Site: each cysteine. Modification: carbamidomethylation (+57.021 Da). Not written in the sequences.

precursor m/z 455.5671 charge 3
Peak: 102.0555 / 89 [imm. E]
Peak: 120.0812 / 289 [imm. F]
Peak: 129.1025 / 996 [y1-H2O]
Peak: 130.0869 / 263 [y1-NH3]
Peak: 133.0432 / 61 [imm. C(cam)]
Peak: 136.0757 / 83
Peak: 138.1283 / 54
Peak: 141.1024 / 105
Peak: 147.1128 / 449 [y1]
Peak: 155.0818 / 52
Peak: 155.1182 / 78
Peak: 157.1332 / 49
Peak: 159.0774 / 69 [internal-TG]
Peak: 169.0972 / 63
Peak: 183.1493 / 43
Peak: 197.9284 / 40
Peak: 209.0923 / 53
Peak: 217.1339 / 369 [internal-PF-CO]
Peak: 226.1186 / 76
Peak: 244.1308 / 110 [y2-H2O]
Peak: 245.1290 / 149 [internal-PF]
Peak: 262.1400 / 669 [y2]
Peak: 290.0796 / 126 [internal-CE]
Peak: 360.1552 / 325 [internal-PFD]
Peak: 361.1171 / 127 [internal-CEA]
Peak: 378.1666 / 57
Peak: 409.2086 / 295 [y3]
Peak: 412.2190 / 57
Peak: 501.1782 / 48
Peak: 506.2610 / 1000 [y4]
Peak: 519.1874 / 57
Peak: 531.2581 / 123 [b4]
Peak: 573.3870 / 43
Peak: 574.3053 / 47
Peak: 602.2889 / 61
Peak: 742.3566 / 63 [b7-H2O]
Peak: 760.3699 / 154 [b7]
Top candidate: KICEATGVPFDK [high]
Mods: only the fixed ones
Elemental formula: C60H97N15O19S
Calculated mass: 1363.6806 Da
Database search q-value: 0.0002
Source protein: Small ribosomal subunit protein uS13 (rpsM, Q0K642)
Protein positions: 32-43
Observed mass: 1363.679 Da
Order not shown by the fragments: K1-E4, A5-G7

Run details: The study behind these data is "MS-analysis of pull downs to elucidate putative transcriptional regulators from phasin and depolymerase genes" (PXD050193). Organism of origin: Cupriavidus necator H16. Sample conditions: strain: Re2058/pCB113 (derived from H16); material: promoter pull-down eluate from crude protein extract; medium: mineral salts medium with canola oil and urea; treatment: promoter DNA pull-down. Proteolysis was carried out with trypsin. Measurements were performed with Q Exactive HF as the instrument. Multiply charged fragments may be listed at their singly charged m/z, since the data were charge-deconvoluted.